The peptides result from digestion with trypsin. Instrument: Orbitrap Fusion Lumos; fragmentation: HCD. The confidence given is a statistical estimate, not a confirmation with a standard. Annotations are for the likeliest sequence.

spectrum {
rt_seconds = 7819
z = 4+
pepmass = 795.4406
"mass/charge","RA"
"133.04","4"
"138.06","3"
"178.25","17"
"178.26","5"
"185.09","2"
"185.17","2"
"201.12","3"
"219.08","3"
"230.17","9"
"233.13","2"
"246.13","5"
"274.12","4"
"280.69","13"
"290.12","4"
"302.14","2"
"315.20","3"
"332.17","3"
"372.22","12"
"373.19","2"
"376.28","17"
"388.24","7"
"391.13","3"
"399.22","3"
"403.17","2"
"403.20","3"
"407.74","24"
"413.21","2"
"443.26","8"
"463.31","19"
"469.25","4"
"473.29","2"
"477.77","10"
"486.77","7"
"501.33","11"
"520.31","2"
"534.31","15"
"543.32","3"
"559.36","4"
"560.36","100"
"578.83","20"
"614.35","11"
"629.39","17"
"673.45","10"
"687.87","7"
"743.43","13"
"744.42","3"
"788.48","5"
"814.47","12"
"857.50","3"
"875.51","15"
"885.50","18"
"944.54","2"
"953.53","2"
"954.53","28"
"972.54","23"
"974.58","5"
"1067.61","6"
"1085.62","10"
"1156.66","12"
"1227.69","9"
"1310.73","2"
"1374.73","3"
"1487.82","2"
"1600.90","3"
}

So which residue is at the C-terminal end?
Lysine, symbol K.

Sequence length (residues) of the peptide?
It contains 26 residues.

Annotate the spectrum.
- y3, 560.36
- b8-H2O, 954.53
- b8, 972.54
- y2, 463.31
- b7, 885.50
- y1, 376.28
- b4, 629.39
- y6, 875.51
- b5, 743.43
- y3++, 280.69
- b10, 1156.66
- b6, 814.47
- b3, 501.33
- y4, 673.45
- b9, 1085.62
- b11, 1227.69
- cleaved tag, 230.17
- b2, 388.24
- b9-H2O, 1067.61
- y5, 788.48
- y7, 974.58
- int C(cam)L-CO, 246.13
- int AAM(ox), 290.12
- int C(cam)L, 274.12
- imm C(cam), 133.04
- b14, 1600.90
- int AM(ox)L, 332.17
- int TEC(cam), 391.13
- int IAAM(ox), 403.20
- int AM(ox), 219.08
- b12, 1374.73
- int SI, 201.12
- y6-H2O, 857.50
- int C(cam)LV, 373.19
- int PS, 185.09
- int EC(cam)L, 403.17
- a8, 944.54
- int VSD, 302.14
- int SDIP, 413.21
- b13, 1487.82
- b12-CH4SO, 1310.73

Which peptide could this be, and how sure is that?
(tmt)-SALQNAASIAAM(ox)LLTTEC(cam)LVSDIPSK(tmt)
Posterior probability: 99%
Competing matches: none in contention

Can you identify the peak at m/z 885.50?
The signal at m/z 885.50 is annotated b7: the first 7 residues (SALQNAA), charge 1+.

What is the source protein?
Chaperonin GroEL (groEL, B8FNT7), residues 499 to 524.

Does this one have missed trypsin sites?
None.